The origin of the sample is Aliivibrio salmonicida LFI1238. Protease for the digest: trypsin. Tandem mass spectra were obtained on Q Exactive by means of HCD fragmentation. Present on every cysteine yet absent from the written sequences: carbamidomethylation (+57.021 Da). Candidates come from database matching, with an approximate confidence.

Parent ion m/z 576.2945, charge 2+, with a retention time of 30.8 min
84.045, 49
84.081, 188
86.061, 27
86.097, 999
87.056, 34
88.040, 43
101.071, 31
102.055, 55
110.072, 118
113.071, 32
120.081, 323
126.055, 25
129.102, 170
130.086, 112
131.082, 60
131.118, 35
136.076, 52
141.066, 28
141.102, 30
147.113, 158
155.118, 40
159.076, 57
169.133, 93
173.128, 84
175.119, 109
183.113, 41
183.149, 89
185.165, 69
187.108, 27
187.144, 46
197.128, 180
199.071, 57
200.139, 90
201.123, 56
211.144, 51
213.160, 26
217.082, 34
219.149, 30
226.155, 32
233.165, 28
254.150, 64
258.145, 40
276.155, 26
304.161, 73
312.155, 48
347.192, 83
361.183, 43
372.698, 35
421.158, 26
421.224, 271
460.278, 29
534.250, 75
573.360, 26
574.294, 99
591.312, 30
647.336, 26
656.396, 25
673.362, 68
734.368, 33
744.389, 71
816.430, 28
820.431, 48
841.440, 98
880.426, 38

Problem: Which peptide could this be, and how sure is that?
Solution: GTLCM(+15.99)LLAEK (near certain, 99%)

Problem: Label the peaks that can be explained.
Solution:
m/z 84.05: immonium E-H2O
m/z 84.08: immonium K-NH3
m/z 86.10: immonium L/I
m/z 102.06: immonium E
m/z 129.10: y1-H2O
m/z 130.09: y1-NH3
m/z 131.08: a2
m/z 141.07: b2-H2O
m/z 147.11: y1
m/z 159.08: b2
m/z 254.15: b3-H2O
m/z 258.15: y2-H2O
m/z 276.16: y2
m/z 347.19: y3
m/z 421.16: internal LCM(+15.99)
m/z 460.28: y4
m/z 573.36: y5
m/z 656.40: y6-CH4SO
m/z 816.43: y7-CH4SO
m/z 880.43: y7
Likely interfering peptide: VPLPPLTEER, 2+, precursor 575.83. Ions: y1 175.12, b2 197.13, y2 304.16, y4 534.25, y5 647.34, y6 744.39, y7 841.44